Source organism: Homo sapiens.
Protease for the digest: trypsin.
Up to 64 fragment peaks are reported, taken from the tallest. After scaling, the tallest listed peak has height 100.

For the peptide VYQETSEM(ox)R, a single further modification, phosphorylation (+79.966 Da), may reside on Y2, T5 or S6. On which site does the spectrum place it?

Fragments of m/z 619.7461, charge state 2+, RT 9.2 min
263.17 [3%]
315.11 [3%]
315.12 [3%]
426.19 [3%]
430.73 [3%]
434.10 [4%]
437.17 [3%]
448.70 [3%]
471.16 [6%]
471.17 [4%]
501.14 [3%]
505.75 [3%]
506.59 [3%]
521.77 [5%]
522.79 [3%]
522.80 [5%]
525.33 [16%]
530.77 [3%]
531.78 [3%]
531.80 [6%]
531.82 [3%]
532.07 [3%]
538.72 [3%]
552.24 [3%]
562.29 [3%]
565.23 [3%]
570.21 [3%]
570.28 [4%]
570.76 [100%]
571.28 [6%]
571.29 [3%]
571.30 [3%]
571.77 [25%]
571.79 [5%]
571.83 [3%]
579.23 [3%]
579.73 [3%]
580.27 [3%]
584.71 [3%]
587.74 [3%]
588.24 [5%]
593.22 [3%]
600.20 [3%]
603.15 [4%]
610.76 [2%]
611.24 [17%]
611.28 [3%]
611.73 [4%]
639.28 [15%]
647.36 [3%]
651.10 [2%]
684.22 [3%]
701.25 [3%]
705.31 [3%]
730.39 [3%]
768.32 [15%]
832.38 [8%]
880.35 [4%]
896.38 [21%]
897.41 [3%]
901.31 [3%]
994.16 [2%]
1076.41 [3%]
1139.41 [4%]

Modification site Y2, peptide VY(ph)QETSEM(ox)R. Y2, not T5, is consistent with y(5) at 639.28, y(6) at 768.32 and y(7) at 896.38. Judged by y(5) at 639.28, y(6) at 768.32 and y(7) at 896.38, the fit is to Y2 and not to S6.

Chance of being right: 99%
Fragment assignments: 315.11 -> a(2); 448.70 -> y(7)^2; 471.16 -> b(3); 570.21 -> y(8)^2; 570.76 -> parent-98^2; 587.74 -> parent-64^2; 600.20 -> b(4); 611.24 -> parent-17^2; 639.28 -> y(5); 684.22 -> b(5)-17; 701.25 -> b(5); 768.32 -> y(6); 832.38 -> y(7)-64; 896.38 -> y(7); 1139.41 -> y(8)